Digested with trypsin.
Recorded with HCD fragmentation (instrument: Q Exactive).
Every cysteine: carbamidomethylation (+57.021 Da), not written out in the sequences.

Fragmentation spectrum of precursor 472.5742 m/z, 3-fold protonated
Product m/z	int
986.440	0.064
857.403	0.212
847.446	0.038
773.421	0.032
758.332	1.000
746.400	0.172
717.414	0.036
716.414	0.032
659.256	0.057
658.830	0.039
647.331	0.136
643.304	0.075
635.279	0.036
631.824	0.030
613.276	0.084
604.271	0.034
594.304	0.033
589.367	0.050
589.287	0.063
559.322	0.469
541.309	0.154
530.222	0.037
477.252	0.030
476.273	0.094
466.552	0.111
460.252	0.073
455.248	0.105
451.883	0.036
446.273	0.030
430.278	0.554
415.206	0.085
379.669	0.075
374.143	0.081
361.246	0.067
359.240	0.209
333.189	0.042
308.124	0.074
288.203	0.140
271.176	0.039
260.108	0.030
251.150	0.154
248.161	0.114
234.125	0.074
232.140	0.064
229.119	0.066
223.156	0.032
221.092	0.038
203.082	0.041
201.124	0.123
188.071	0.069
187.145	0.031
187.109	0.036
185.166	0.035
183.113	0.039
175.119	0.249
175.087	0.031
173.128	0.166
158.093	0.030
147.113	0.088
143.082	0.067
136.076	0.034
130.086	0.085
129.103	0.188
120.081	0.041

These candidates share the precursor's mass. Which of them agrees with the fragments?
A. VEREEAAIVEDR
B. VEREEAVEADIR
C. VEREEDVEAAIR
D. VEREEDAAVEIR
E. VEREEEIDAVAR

C
Matching b and y ions: 6 for A, 7 for B, 14 for C, 9 for D and 6 for E.

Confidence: confident, 99%
Peak identities: 175.119 [y1] | 288.203 [y2] | 359.240 [y3] | 430.278 [y4] | 559.322 [y5] | 773.421 [y7] | 594.304 [y10 2+] | 658.830 [y11 2+] | 229.119 [b2] | 643.304 [b5] | 758.332 [b6] | 379.669 [b6 2+] | 857.403 [b7] | 986.440 [b8] | 158.093 [y1-NH3] | 271.176 [y2-NH3] | 541.309 [y5-H2O] | 201.124 [a2] | 143.082 [int. AA] | 530.222 [int. REED]